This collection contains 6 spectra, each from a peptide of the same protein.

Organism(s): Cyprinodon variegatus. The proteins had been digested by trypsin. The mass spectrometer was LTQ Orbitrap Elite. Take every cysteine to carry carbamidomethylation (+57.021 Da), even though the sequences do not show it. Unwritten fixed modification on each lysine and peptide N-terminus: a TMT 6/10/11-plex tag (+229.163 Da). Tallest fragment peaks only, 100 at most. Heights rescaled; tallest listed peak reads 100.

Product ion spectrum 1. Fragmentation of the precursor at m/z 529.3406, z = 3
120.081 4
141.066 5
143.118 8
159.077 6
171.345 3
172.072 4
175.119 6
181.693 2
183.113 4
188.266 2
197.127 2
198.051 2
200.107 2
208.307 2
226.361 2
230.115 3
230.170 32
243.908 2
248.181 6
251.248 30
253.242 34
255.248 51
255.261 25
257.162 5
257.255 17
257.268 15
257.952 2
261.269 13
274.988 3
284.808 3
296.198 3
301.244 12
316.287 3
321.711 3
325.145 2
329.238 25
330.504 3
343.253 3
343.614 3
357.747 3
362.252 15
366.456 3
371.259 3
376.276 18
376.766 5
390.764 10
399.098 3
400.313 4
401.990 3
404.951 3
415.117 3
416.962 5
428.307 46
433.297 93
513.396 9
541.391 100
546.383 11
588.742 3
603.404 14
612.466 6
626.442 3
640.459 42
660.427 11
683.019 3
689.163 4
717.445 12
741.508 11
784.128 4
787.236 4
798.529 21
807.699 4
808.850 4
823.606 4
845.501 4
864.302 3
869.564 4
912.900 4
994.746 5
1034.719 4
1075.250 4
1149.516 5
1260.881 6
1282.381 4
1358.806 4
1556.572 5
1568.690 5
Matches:
#1 VVLVTGAGGGLGK, 0.99
Annotation: 376.276 y1; 433.297 y2; 546.383 y3; 603.404 y4; 660.427 y5; 717.445 y6; 845.501 y8; 329.238 b1; 428.307 b2; 541.391 b3; 640.459 b4; 741.508 b5; 798.529 b6; 869.564 b7; 301.244 a1; 400.313 a2; 513.396 a3; 612.466 a4; 141.066 int. TG-H2O; 159.077 int. TG; 172.072 int. GGG; 230.115 int. TGA; 230.170 whole tag

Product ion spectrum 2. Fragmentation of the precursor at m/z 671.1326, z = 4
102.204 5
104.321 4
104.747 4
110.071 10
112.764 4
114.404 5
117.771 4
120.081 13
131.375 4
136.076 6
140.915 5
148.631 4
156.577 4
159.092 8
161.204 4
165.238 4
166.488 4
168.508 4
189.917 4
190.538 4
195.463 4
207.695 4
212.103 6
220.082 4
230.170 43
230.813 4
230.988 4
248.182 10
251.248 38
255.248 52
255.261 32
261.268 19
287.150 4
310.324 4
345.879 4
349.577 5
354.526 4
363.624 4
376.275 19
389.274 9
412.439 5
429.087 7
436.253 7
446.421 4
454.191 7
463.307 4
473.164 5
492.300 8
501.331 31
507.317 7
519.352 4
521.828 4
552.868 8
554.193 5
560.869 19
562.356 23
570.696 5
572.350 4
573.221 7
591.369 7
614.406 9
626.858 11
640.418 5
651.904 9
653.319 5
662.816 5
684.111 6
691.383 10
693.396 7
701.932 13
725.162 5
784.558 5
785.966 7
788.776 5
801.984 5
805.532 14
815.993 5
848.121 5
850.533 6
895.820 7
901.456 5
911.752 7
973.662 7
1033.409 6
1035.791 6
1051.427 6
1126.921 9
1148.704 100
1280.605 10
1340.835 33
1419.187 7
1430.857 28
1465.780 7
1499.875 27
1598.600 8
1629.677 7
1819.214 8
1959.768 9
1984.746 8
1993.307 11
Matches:
#1 FAKPVFPGQSLQTEMWK, 0.99
Annotation: 376.275 y1; 562.356 y2; 693.396 y3; 805.532 b3; 501.331 b5++; 651.904 b8++; 1430.857 b9; 815.993 b11++; 1499.875 b10-H2O; 120.081 F immonium; 159.092 W immonium; 230.170 whole tag

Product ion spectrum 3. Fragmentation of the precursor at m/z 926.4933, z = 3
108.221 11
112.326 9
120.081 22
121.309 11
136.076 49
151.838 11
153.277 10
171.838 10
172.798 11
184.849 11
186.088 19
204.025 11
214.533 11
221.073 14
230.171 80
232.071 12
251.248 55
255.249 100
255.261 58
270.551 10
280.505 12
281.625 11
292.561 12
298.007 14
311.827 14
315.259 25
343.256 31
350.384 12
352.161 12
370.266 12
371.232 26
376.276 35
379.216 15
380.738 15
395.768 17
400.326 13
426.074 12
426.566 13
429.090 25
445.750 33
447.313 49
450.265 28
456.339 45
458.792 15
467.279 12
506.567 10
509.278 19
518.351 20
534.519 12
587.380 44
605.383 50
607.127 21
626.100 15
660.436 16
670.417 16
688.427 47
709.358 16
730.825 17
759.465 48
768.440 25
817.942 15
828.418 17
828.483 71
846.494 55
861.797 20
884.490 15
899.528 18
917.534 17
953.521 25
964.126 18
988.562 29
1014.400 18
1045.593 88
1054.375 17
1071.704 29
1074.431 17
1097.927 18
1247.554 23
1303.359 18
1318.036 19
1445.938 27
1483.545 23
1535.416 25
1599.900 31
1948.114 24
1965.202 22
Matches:
#1 IIMTASAAGIYGNFGQANYSAAK, 0.99
Annotation: 376.276 y1; 447.313 y2; 518.351 y3; 605.383 y4; 768.440 y5; 953.521 y7; 343.256 b1; 456.339 b2; 587.380 b3; 688.427 b4; 759.465 b5; 846.494 b6; 917.534 b7; 988.562 b8; 1045.593 b9; 670.417 b4-H2O; 828.483 b6-H2O; 899.528 b7-H2O; 315.259 a1; 660.436 a4; 120.081 F immonium; 136.076 Y immonium; 230.171 whole tag

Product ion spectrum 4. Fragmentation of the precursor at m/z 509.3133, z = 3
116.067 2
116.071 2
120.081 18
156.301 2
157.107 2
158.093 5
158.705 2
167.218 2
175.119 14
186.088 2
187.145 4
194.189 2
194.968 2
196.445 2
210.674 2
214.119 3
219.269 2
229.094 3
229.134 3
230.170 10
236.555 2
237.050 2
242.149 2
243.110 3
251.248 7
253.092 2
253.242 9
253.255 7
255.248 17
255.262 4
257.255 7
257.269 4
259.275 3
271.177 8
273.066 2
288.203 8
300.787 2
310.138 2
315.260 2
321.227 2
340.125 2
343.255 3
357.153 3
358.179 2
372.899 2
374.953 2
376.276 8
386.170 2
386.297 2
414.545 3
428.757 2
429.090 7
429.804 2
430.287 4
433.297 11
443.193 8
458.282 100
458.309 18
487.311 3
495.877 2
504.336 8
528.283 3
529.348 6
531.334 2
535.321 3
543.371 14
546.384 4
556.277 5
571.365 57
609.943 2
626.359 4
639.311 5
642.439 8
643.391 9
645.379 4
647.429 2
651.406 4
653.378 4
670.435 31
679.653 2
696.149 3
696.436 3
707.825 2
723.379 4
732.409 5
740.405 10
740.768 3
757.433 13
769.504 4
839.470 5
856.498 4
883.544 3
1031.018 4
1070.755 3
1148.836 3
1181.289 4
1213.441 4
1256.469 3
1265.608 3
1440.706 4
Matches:
#1 IDIVVNNAGILR, 0.99
Annotation: 175.119 y1; 288.203 y2; 458.309 y4; 529.348 y5; 643.391 y6; 757.433 y7; 856.498 y8; 428.757 y8++; 343.255 b1; 458.282 b2; 571.365 b3; 670.435 b4; 769.504 b5; 883.544 b6; 157.107 y1-H2O; 158.093 y1-NH3; 271.177 y2-NH3; 626.359 y6-NH3; 740.405 y7-NH3; 839.470 y8-NH3; 315.260 a1; 430.287 a2; 543.371 a3; 642.439 a4; 186.088 int. NA; 214.119 int. VN; 229.094 int. NN; 242.149 int. AGI; 243.110 int. NAG; 357.153 int. NNAG; 230.170 whole tag

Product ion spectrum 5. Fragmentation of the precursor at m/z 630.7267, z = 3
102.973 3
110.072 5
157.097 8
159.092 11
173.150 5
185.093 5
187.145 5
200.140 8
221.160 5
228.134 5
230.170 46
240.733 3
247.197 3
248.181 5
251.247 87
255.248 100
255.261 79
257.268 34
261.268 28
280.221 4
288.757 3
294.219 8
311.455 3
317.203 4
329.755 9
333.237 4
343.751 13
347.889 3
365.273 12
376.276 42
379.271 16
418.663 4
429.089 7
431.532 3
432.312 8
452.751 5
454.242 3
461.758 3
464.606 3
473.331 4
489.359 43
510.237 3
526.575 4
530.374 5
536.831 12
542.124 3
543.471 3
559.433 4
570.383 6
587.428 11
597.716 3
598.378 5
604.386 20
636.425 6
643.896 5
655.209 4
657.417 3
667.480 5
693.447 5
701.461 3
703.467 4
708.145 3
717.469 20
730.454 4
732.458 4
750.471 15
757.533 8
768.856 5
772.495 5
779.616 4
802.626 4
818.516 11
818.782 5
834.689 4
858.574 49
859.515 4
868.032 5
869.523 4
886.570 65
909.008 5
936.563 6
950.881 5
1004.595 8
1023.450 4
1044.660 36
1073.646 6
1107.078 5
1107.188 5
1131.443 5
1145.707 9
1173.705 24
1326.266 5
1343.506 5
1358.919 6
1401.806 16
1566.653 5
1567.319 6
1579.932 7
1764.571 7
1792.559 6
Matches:
#1 KVAEWTIDLK, 0.99
Annotation: 376.276 y1; 489.359 y2; 604.386 y3; 717.469 y4; 818.516 y5; 1004.595 y6; 587.428 b1; 294.219 b1++; 343.751 b2++; 757.533 b3; 379.271 b3++; 886.570 b4; 536.831 b5++; 1173.705 b6; 643.896 b7++; 1401.806 b8; 559.433 a1; 1145.707 a6; 159.092 W immonium; 230.170 whole tag

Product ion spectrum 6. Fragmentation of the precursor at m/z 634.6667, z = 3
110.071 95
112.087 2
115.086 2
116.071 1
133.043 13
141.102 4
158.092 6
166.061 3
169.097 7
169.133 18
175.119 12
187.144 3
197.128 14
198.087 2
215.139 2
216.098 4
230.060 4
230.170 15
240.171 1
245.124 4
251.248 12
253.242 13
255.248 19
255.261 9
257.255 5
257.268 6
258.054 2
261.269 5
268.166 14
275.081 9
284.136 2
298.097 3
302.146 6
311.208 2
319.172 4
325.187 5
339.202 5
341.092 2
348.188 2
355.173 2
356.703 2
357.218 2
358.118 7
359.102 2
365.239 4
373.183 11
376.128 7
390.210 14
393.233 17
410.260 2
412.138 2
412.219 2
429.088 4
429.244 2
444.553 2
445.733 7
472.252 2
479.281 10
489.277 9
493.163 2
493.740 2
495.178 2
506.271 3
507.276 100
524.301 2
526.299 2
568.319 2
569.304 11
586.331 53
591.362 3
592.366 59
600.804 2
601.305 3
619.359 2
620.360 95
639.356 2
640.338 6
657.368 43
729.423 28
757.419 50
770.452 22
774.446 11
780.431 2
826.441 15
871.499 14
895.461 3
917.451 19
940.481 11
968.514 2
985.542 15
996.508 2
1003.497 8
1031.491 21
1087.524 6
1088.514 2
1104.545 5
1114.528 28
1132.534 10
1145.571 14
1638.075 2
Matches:
#1 YNIHCNTIAPVAGSR, 0.99
Annotation: 175.119 y1; 319.172 y3; 390.210 y4; 489.277 y5; 586.331 y6; 657.368 y7; 770.452 y8; 871.499 y9; 985.542 y10; 1145.571 y11; 393.233 b1; 507.276 b2; 620.360 b3; 757.419 b4; 917.451 b5; 1031.491 b6; 1132.534 b7; 158.092 y1-NH3; 245.124 y2-NH3; 302.146 y3-NH3; 373.183 y4-NH3; 472.252 y5-NH3; 568.319 y6-H2O; 569.304 y6-NH3; 639.356 y7-H2O; 640.338 y7-NH3; 968.514 y10-NH3; 1114.528 b7-H2O; 365.239 a1; 479.281 a2; 592.366 a3; 729.423 a4; 1003.497 a6; 1104.545 a7; 141.102 int. AP-CO; 169.097 int. AP; 169.133 int. PV-CO; 187.144 int. TI-CO; 197.128 int. PV; 198.087 int. NT-H2O; 215.139 int. TI; 216.098 int. NT; 268.166 int. APV; 275.081 int. CN; 298.097 int. HC; 325.187 int. PVAG; 339.202 int. APVA; 358.118 int. CNT-H2O; 376.128 int. CNT; 412.138 int. HCN; 412.219 int. PVAGS; 110.071 H immonium; 112.087 R-NH3 immonium; 133.043 C(cam) immonium; 230.170 whole tag

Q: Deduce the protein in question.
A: Peroxisomal multifunctional enzyme type 2 (A0A3Q2GPE7).

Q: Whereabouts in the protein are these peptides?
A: VVLVTGAGGGLGK (9-21), IDIVVNNAGILR (91-102), IIMTASAAGIYGNFGQANYSAAK (144-166), YNIHCNTIAPVAGSR (183-197), FAKPVFPGQSLQTEMWK (564-580), KVAEWTIDLK (661-670).

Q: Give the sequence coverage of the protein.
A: That is 90 of 737 residues, so 12%.